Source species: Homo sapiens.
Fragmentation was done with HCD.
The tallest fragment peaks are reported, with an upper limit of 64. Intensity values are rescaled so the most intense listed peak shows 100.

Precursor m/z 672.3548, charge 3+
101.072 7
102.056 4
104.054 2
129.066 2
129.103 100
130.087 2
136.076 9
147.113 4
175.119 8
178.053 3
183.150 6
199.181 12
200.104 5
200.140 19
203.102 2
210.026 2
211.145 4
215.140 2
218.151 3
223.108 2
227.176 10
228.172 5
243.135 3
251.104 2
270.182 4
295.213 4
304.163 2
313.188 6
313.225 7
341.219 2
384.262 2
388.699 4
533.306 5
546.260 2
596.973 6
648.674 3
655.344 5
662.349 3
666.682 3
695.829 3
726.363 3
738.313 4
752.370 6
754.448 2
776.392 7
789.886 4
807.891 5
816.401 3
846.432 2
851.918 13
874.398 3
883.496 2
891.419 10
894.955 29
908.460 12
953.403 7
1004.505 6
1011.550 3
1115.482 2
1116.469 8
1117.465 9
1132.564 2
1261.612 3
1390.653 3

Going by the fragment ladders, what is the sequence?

The precursor appears at m/z 672.3548 with charge 3+; its neutral mass is 2014.043 Da.

The y ions, taken from the C-terminus, build up from water plus a proton (19.018):
y1 175.119: +156.101 = R
y2 304.163: +129.044 = E
y4 533.306: +229.143 = possibly K + T
y5 662.349: +129.043 = E
y6 776.392: +114.043 = N
y7 891.419: +115.027 = D
y8 1004.505: +113.086 = L/I
y9 1132.564: +128.059 = Q
y10 1261.612: +129.048 = E
y11 1390.653: +129.041 = E
Step from the final y ion to the whole peptide (MH+): 624.40 = a gap of unknown composition

b-ion series, N-terminus onward, starting at 1.007 (a proton):
b2 200.140: +199.133 = possibly A + K
b3 313.225: +113.085 = L/I
b4 384.262: +71.037 = A
b 754.448: +370.186 = a gap of unknown composition
b 883.496: +129.048 = E
b 1011.550: +128.054 = Q

Between the cleavages of b 384.262 and y 1390.653, by the precursor mass: 241.14 = possibly L/I + Q

The steps fix [gap 199.133]LA[gap 241.14]EEQLDNE[gap 229.143]ER, where a mass stands for residues that they leave open. L is written for L/I.

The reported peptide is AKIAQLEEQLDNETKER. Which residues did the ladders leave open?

AK accounts for the 199.133 gap (calc. 199.132).
QL accounts for the 241.14 gap (calc. 241.143).
TK accounts for the 229.143 gap (calc. 229.143).
Its calculated mass is 2014.033 Da, and the precursor gives 2014.043.

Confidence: firm
Fragment annotation:
200.14	b2
851.92	y14^2
908.46	y15^2
891.42	y7
175.12	y1
313.23	b3
776.39	y6
101.07	immonium Q
752.37	y12^2
1004.51	y8
313.19	internal-IAQ
533.31	y4
807.89	y13-NH3^2
295.21	b3-H2O
102.06	immonium E
388.70	y6^2
816.40	y13^2
695.83	y11^2
662.35	y5
1011.55	b9
874.40	y7-NH3
666.68	precursor-NH3^3
1390.65	y11
648.67	y16^3
1261.61	y10
384.26	b4
304.16	y2
1132.56	y9
883.50	b8
754.45	b7